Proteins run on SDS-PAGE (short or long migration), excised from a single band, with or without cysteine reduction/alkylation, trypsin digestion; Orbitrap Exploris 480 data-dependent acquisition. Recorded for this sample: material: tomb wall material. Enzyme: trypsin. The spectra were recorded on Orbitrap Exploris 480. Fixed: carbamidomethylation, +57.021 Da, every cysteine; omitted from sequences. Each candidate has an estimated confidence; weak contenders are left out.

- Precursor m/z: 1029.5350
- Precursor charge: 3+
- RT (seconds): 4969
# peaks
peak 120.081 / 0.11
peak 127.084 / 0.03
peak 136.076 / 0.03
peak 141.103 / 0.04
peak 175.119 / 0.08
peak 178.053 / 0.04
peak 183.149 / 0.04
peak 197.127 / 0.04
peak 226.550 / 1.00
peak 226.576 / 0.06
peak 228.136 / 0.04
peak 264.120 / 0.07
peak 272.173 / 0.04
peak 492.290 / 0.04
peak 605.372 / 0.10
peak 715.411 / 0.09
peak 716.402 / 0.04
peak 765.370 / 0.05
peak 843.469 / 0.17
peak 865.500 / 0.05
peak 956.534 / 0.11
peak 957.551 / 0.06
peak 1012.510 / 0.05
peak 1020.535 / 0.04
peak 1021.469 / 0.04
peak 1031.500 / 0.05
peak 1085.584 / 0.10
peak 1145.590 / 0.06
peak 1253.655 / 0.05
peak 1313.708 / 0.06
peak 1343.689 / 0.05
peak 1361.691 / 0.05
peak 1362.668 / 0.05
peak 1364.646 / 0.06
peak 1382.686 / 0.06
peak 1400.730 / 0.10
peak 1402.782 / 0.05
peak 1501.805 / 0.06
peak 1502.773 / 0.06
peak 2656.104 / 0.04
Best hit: ILIHQPYTEGTFGQTSDIEIQANEILR [0.90]
PTMs: none
Calculated monoisotopic mass: 3085.5720 Da
Intensity explained: 35%
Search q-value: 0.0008
Peaks accounted for: 120.08 = immonium F; 136.08 = immonium Y; 175.12 = y1; 605.37 = b5; 715.41 = y6; 843.47 = y7; 865.50 = b7; 956.53 = y8; 1085.58 = y9; 1253.66 = b11; 1313.71 = y11; 1382.69 = b12-H2O; 1400.73 = b12; 1501.81 = y13